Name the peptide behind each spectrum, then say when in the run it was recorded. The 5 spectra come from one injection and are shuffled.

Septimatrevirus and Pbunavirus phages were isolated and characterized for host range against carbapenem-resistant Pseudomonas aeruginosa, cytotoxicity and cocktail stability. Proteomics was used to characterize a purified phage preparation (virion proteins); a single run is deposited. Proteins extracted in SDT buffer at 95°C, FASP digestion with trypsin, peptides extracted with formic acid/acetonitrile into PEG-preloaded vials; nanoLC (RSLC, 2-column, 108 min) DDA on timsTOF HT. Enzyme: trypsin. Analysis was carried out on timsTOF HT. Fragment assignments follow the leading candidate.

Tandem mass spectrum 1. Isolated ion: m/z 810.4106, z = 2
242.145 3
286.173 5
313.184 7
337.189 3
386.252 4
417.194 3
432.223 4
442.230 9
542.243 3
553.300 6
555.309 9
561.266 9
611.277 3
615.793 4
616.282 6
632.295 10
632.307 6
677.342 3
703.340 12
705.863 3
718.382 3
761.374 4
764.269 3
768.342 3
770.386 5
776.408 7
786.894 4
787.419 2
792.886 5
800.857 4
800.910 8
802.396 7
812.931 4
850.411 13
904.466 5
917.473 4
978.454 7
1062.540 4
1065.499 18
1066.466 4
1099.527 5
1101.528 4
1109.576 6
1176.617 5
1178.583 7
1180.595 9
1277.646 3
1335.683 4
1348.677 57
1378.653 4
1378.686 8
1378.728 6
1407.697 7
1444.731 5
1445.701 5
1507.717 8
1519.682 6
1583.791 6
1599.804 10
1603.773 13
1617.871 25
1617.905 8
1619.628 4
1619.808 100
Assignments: y4+ at 432.223 | y5+ at 561.266 | y6+ at 632.295 | y7+ at 703.340 | y8+ at 850.411 | y9+ at 978.454 | y10+ at 1065.499 | y11+ at 1178.583 | y13+ at 1378.653 | b3+ at 313.184 | b4+ at 442.230 | b5+ at 555.309 | b8+ at 917.473 | b14+ at 1445.701 | y8-NH3++ at 417.194 | prec+ at 1619.808
Match: LQAELSQFAAEAADR
How sure: 0.99
Retention time: 66.2 min

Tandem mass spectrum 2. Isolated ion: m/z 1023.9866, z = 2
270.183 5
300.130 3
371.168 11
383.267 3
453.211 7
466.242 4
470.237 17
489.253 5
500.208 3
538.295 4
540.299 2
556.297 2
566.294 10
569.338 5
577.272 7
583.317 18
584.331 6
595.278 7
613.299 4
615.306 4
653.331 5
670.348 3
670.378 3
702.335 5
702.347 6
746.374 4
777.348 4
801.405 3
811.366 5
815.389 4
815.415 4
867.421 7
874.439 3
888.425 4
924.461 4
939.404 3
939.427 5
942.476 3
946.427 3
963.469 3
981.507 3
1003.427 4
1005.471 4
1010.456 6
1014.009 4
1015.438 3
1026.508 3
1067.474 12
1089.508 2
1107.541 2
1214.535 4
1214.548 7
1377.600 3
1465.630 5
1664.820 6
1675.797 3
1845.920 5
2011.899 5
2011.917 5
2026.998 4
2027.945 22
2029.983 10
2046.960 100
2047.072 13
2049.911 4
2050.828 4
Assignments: y3+ at 466.242 | y4+ at 595.278 | y6+ at 811.366 | y7+ at 939.427 | y8+ at 1010.456 | y9+ at 1067.474 | y10+ at 1214.548 | y11+ at 1377.600 | b3+ at 300.130 | b4+ at 371.168 | b5+ at 470.237 | b6+ at 583.317 | b7+ at 670.348 | y4-H2O+ at 577.272 | b5-NH3+ at 453.211 | b6-NH3+ at 566.294 | b7-NH3+ at 653.331 | b8-H2O+ at 815.415 | b9-NH3+ at 963.469 | prec+ at 2046.960
Match: NANAVLSYFGAQSEEYQR
How sure: 0.99
Retention time: 71.6 min

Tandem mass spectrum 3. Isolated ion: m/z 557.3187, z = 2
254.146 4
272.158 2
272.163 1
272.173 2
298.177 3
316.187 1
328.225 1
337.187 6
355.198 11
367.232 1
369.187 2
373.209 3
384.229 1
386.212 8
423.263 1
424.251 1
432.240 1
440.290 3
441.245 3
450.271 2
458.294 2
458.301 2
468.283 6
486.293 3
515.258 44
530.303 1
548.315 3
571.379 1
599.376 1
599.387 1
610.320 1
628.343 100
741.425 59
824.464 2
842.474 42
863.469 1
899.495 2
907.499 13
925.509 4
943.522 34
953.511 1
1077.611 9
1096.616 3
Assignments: y2+ at 272.173 | y3+ at 386.212 | y4+ at 515.258 | y5+ at 628.343 | y6+ at 741.425 | y8+ at 943.522 | b3+ at 272.163 | b4+ at 373.209 | b5+ at 486.293 | b6+ at 599.376 | y3-NH3+ at 369.187 | y8-H2O+ at 925.509 | b4-H2O+ at 355.198 | b5-H2O+ at 468.283 | a5+ at 458.294 | a6+ at 571.379 | prec-H2O++ at 548.315 | internal-ITT-H2O at 298.177 | internal-ITT at 316.187 | internal-TLI at 328.225
Match: GITTLIENPR
How sure: 0.99
Retention time: 56.6 min

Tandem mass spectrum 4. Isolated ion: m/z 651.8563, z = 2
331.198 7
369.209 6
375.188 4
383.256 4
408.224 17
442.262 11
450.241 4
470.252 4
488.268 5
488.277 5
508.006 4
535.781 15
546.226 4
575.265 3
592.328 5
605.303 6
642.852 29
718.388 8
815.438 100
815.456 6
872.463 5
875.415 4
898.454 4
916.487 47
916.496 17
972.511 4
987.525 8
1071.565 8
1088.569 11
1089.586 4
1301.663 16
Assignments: y5+ at 605.303 | y6+ at 718.388 | y7+ at 815.438 | y7++ at 408.224 | y8+ at 916.487 | y9+ at 987.525 | y10+ at 1088.569 | b5+ at 488.268 | y10-H2O++ at 535.781 | y11-H2O++ at 592.328 | b4-H2O+ at 369.209 | prec-H2O++ at 642.852
Match: TLTATPINSQTR
How sure: 0.99
Retention time: 41.1 min

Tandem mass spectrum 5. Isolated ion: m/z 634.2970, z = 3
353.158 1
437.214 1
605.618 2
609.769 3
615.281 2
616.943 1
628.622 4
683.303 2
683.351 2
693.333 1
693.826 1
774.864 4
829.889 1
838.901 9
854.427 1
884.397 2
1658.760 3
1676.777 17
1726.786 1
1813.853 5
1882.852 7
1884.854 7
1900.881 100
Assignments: y3+ at 437.214 | y5+ at 683.351 | y7+ at 854.427 | y10++ at 615.281 | y11++ at 693.333 | y12++ at 774.864 | y13+ at 1676.777 | y13++ at 838.901 | y14+ at 1813.853 | b3+ at 353.158 | b7+ at 884.397 | b10++ at 609.769 | b11++ at 683.303 | b14+ at 1726.786 | y13-H2O+ at 1658.760 | y13-H2O++ at 829.889 | prec-NH3+++ at 628.622 | prec+ at 1900.881
Match: SHQYRPDYGNFVFDR
How sure: 0.99
Retention time: 56.2 min